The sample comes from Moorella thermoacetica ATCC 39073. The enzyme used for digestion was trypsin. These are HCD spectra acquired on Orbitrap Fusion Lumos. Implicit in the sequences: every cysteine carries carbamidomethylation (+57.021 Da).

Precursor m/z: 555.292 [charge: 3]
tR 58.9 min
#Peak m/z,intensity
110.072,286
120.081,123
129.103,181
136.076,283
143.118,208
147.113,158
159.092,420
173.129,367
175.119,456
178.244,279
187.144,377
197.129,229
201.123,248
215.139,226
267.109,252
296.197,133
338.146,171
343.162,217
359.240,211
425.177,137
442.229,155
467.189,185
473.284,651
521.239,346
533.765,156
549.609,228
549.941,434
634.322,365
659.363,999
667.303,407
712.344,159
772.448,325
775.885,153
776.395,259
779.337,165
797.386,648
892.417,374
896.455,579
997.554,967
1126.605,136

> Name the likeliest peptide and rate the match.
{"LSAEHEPQIWNAIR": "99%"}

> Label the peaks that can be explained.
110.072 (immonium H) | 159.092 (immonium W) | 173.129 (a2) | 175.119 (y1) | 201.123 (b2) | 267.109 (int. EH) | 338.146 (int. AEH) | 359.240 (y3) | 425.177 (int. SAEH) | 467.189 (int. AEHE) | 473.284 (y4) | 659.363 (y5) | 667.303 (b6) | 772.448 (y6) | 775.885 (y13^2+) | 892.417 (b8) | 997.554 (y8) | 1126.605 (y9)
Probable second peptide in the scan: LTVYLGEGMK (2+, m/z 555.80): 147.113 (y1) | 215.139 (b2) | 521.239 (y5) | 634.322 (y6) | 797.386 (y7) | 896.455 (y8)